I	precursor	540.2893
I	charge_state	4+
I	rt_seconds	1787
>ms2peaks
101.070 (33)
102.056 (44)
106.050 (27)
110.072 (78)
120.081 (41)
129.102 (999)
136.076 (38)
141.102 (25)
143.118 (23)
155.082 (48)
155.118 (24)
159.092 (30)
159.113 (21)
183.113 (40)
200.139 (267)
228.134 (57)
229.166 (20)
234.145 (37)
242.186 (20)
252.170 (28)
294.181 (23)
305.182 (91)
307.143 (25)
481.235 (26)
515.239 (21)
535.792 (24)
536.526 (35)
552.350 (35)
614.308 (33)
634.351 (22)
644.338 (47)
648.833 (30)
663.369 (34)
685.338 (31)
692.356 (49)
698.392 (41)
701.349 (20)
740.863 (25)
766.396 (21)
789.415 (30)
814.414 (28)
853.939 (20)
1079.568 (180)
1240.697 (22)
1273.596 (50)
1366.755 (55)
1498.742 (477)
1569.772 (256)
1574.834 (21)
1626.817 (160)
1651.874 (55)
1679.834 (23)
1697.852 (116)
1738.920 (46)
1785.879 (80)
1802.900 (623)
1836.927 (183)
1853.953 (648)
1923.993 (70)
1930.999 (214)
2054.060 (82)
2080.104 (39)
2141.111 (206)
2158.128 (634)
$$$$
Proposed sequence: NLKPGEC(cam)LKVRGEVASDAKS
How sure: 90%
Elemental formula: C90H156N28O31S
Theoretical neutral mass: 2157.1212 Da
Error: +3.2 ppm
Backbone bonds with an ion: 6 of 19
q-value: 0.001
Protein match: Galectin-1 (Lgals1, P16045)
Protein's organism: Mus musculus
Precursor neutral mass: 2157.128 Da
Residues the ladder does not order: N1-L2, P4-S16
Fragment matches: 106.050 (y1); 234.145 (y2); 305.182 (y3); 1802.900 (y17); 1930.999 (y18); 644.338 (y18+++); 228.134 (b2); 1738.920 (b16); 1853.953 (b17); 1785.879 (y17-NH3); 1836.927 (b17-NH3); 200.139 (a2); 1079.568 (prec++); 2158.128 (prec); 102.056 (Imm-E)

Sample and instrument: The sample analysed here came from Mus musculus. Sample conditions: extract: 80% acetonitrile supernatant, HLB solid phase extraction, reduced and alkylated peptides. No protease digestion was performed before the peptides were measured. Instrument of acquisition: Q Exactive.